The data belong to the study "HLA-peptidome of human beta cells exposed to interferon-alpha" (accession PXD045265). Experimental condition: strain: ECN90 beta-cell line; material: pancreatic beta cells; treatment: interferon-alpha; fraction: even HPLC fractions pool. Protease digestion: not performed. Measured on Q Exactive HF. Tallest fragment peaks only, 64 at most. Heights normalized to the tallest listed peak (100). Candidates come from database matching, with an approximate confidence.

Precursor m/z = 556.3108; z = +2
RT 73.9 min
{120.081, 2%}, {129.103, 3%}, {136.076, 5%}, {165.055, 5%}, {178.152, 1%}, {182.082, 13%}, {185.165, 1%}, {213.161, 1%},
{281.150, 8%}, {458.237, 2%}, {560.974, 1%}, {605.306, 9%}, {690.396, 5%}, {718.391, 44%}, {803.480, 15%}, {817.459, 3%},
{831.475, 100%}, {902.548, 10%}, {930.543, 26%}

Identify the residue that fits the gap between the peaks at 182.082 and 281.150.
The gap is 99.068, which matches valine (V), residue mass 99.068.

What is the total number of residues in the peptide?
Peptide length = 9 residues.

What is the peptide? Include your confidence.
VRSDFLLVY (near certain)

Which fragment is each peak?
831.475	b7
718.391	b6
930.543	b8
803.480	a7
182.082	y1
902.548	a8
605.306	b5
281.150	y2
690.396	a6
136.076	Imm-Y
458.237	b4
120.081	Imm-F
185.165	int. LV-CO
213.161	int. LV